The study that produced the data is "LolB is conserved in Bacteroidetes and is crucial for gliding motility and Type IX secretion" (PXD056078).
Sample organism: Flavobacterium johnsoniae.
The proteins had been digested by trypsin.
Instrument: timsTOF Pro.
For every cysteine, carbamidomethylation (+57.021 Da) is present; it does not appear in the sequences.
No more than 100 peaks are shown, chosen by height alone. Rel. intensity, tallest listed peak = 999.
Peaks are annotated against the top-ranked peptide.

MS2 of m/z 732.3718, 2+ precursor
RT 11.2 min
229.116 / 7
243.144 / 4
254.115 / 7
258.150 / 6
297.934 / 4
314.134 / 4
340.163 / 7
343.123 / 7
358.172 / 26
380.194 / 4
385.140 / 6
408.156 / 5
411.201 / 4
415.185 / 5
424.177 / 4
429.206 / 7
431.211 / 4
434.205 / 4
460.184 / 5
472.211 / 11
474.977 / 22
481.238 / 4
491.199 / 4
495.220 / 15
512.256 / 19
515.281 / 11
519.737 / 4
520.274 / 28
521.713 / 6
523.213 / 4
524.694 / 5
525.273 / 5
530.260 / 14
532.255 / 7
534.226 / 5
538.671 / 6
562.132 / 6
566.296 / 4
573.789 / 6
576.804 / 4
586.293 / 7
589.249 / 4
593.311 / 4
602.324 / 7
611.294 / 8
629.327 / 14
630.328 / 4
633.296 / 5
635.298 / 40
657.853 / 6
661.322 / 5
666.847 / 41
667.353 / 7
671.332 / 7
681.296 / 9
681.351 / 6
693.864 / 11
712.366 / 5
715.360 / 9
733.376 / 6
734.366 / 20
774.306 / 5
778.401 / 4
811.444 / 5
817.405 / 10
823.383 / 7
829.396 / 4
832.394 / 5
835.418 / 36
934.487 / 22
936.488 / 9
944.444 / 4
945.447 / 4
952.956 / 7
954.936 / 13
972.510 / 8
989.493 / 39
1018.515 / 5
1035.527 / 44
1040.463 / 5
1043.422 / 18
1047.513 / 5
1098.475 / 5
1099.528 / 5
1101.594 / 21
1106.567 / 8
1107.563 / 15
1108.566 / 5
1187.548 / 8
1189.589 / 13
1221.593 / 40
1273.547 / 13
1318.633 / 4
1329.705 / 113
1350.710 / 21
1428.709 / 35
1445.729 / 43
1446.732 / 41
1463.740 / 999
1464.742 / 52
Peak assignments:
mz,ion
520.274,y5
635.298,y6 +N[+0.9840]
734.366,y7 +V
835.418,y8 +T
934.487,y9 +V
1035.527,y10 +T
1106.567,y11 +A
1221.593,y12 +D
611.294,y12++
243.144,b2 +NK
358.172,b3 +D
429.206,b4 +A
530.260,b5 +T
629.327,b6 +V
1189.589,b12
258.150,y2-NH3
817.405,y8-H2O
1018.515,y10-NH3
666.847,y13-NH3++
340.163,b3-H2O
411.201,b4-H2O
512.256,b5-H2O
712.366,b7-H2O
811.444,b8-H2O
586.293,b12-H2O++
1463.740,precursor
630.328,b6 isotope
667.353,y13-NH3++ isotope
1464.742,precursor isotope
Peptide: NKDATVTVN[+0.9840]GSTQK
Estimated confidence: 98%
Modifications: deamidation on N9
Mass error: +1.8 ppm
Backbone bonds with an ion: 9 of 13
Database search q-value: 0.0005
Measured neutral mass: 1462.729 Da